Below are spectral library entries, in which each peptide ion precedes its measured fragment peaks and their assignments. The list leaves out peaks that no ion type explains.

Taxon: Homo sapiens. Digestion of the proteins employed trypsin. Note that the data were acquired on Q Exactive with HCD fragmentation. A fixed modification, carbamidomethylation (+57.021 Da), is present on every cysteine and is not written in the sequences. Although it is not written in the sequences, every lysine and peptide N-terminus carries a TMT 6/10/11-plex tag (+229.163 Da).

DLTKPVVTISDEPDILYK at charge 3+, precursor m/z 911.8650
136.076 90 imm. Y
169.133 51 PV-CO internal
185.092 41 PD-CO internal
197.128 50 PV internal
201.124 67 VT internal
213.087 272 PD internal
230.170 999 cleaved tag
296.197 40 PVV internal
326.171 174 PDI internal
345.197 321 b1
376.276 708 y1
430.287 85 a2
458.279 157 b2
458.797 438 b4^2+
507.325 70 b5^2+
539.339 771 y2
556.858 659 b6^2+
559.329 149 b3
572.397 37 LTK internal
606.392 710 b7^2+
647.910 331 b8-H2O^2+
652.423 558 y3
656.916 563 b8^2+
704.454 86 b9-H2O^2+
713.457 210 b9^2+
747.968 49 b10-H2O^2+
756.973 115 b10^2+
765.507 379 y4
805.485 89 b11-H2O^2+
814.487 587 b11^2+
869.999 55 b12-H2O^2+
879.007 244 b12^2+
880.534 134 y5
888.590 59 a4
916.589 239 b4
977.587 646 y6
985.050 201 b14^2+
1084.710 40 a6
1088.619 100 y7-H2O
1106.632 153 y7
1112.711 125 b6
1211.775 97 b7
1221.661 94 y8
1308.688 205 y9
1312.826 64 b8
1421.772 74 y10
1522.819 99 y11
1621.890 50 y12
1627.972 45 b11
1757.000 42 b12
1818.024 77 y14
Conf.: 0.99

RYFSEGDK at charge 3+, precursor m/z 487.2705
120.081 577 imm. F
136.076 331 imm. Y
189.087 52 SE-CO internal
193.639 204 b1^2+
217.082 69 SE internal
230.170 999 cleaved tag
275.171 55 b2^2+
376.276 864 y1
386.271 65 b1
392.221 69 b4^2+
456.742 168 b5^2+
481.264 57 precursor-H2O^3+
481.600 61 precursor-H2O^3+ M+1
485.254 87 b6^2+
491.303 216 y2
532.308 683 b2-NH3
542.767 483 b7^2+
548.324 663 y3
659.354 109 y4-H2O
677.366 185 y4
679.377 360 b3-NH3
764.399 182 y5
766.410 202 b4-NH3
783.438 30 b4
884.485 52 a5
895.450 72 b5-NH3
911.465 28 y6
912.471 46 b5
1067.497 80 b7-NH3
1074.524 28 y7
1084.527 133 b7
Conf.: 0.99

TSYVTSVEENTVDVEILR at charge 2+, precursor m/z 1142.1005
136.076 24 imm. Y
158.092 33 y1-NH3
175.119 314 y1
201.124 32 VT internal
215.103 23 VD internal
216.097 20 NT internal
227.176 20 IL internal
229.118 34 VE internal
230.170 460 cleaved tag
241.082 22 EE-H2O internal
259.092 31 EE internal
271.176 109 y2-NH3
288.203 87 y2
303.223 132 a1
316.151 28 SVE internal
331.218 288 b1
342.204 27 VEI internal
344.145 31 DVE internal
390.255 102 a2
400.240 69 b2-H2O
401.287 251 y3
418.249 370 b2
513.303 23 y4-NH3
530.331 35 y4
553.319 325 a3
563.303 93 b3-H2O
581.313 574 b3
629.399 999 y5
652.387 174 a4
680.382 497 b4
727.396 38 y6-NH3
744.423 74 y6
753.438 24 a5
763.419 79 b5-H2O
781.430 294 b5
840.470 37 a6
843.494 36 y7
850.451 140 b6-H2O
868.461 214 b6
926.529 30 y8-H2O
939.536 23 a7
944.539 81 y8
949.521 84 b7-H2O
967.532 145 b7
1058.588 161 y9
1096.572 243 b8
1133.091 147 precursor-H2O^2+
1187.638 134 y10
1225.617 110 b9
1298.663 31 y11-H2O
1316.667 178 y11
1339.660 104 b10
1415.744 168 y12
1502.770 270 y13
1603.820 380 y14
1654.798 125 b13
1702.888 160 y15
1753.856 33 b14
1865.953 90 y16
1952.987 193 y17
Conf.: 0.99